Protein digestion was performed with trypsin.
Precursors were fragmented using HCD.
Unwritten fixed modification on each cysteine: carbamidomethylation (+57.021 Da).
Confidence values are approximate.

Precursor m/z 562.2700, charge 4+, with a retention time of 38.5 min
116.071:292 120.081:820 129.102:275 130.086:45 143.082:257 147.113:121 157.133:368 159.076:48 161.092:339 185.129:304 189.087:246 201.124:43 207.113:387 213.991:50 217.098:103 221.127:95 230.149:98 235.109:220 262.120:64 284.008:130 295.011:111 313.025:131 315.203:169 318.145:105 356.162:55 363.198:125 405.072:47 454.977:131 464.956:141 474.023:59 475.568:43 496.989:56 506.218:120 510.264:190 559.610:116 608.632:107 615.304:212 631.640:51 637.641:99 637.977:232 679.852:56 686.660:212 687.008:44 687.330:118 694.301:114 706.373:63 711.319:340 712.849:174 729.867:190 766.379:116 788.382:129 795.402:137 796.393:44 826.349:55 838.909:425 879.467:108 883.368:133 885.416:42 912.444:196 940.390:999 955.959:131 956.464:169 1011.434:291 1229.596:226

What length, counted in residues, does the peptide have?
Its length is 20 residues.

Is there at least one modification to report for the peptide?
The answer is no.

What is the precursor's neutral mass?
2245.051 Da [(m/z − 1.00728) × 4].

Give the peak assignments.
ion	m/z
immonium F	120.081
y15++	838.909
a2	161.092
y1-H2O	129.102
b2	189.087
y11	1229.596
y11++	615.304
y18+++	686.660
y16++	912.444
y13++	729.867
y3	315.203
y17++ isotope	956.464
y14++	795.402
y17++	955.959
y7	788.382
y1	147.113
y15+++	559.610
y16+++	608.632
b3-H2O	318.145
y17+++	637.641
y1-NH3	130.086
y2-NH3	201.124

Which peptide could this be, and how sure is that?
STFSFSMTKPSEKESEQPAK [secure]

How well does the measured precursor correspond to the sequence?
The theoretical m/z is 562.2716, which gives an error of -2.8 ppm.

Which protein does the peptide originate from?
Nuclear pore complex protein Nup153 (NUP153, P49790), residues 1149 to 1168.